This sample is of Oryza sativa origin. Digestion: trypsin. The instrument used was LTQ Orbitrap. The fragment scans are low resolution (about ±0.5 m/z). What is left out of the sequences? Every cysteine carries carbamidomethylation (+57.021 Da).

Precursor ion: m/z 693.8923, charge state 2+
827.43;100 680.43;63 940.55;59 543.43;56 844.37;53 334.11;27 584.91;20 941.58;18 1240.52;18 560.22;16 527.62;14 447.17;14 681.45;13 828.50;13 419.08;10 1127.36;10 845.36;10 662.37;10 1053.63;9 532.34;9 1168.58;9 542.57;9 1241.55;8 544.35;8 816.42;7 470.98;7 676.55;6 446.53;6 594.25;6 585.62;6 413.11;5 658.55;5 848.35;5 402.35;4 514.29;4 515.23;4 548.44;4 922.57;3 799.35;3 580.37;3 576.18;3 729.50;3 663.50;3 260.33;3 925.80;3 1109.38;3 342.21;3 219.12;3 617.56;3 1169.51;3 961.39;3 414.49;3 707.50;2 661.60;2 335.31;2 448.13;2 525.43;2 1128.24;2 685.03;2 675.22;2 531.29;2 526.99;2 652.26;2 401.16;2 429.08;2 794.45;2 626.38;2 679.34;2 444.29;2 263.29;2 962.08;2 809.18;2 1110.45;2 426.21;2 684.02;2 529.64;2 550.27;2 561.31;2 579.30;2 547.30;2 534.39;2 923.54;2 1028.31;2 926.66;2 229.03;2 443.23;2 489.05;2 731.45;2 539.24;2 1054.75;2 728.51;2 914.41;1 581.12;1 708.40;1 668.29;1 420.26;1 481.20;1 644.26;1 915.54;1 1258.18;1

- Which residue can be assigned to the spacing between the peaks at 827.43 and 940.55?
  Spacing 113.12 -> leucine or isoleucine (L/I), residue mass 113.08.

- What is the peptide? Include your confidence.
  AFDILFHPSVLK - firm

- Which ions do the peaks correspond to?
  219.12 is b2, 334.11 is b3, 342.21 is y3-NH3, 419.08 is a4, 447.17 is b4, 448.13 is b4 isotope, 527.62 is y9²⁺, 532.34 is a5, 543.43 is y5, 544.35 is y5 isotope, 560.22 is b5, 561.31 is b5 isotope, 584.91 is y10²⁺, 662.37 is y6-H2O, 663.50 is y6-H2O isotope, 680.43 is y6, 681.45 is y6 isotope, 685.03 is parent-H2O²⁺, 816.42 is a7, 827.43 is y7, 828.50 is y7 isotope, 844.37 is b7, 845.36 is b7 isotope, 922.57 is y8-H2O, 940.55 is y8, 941.58 is y8 isotope, 1053.63 is y9, 1054.75 is y9 isotope, 1168.58 is y10, 1169.51 is y10 isotope, 1240.52 is b11, 1241.55 is b11 isotope

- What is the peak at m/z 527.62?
  That's y9²⁺ at m/z 527.62, in other words the last 9 residues (ILFHPSVLK), charge 2+.

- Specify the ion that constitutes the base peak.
  mz=827.43; ion=y7; description=the last 7 residues (FHPSVLK), charge 1+